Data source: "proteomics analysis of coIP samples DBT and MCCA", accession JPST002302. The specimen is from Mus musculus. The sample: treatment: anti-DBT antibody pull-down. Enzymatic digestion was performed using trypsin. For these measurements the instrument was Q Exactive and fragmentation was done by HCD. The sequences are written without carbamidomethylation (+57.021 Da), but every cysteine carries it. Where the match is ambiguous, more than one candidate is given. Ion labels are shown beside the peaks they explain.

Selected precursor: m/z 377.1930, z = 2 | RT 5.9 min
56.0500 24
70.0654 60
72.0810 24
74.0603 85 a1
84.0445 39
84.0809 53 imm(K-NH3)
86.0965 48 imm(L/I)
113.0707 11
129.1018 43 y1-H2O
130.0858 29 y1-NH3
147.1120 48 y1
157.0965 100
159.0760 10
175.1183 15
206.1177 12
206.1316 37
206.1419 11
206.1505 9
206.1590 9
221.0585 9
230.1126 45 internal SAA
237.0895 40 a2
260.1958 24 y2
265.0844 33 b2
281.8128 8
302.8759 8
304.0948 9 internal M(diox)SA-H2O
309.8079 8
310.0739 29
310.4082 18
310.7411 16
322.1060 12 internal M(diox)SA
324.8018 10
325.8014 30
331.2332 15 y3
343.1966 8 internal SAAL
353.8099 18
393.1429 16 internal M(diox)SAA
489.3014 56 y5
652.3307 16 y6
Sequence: TM(diox)SAALK
Probability correct: 90%
Mass error: -3.2 ppm; Backbone bonds with an ion: 5 of 6; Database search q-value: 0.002; Source protein: Lipoamide acyltransferase component of branched-chain alpha-keto acid dehydrogenase complex, mitochondrial (Dbt, P53395); Position in protein: 266-272; Species: Mus musculus; Observed mass: 752.371 Da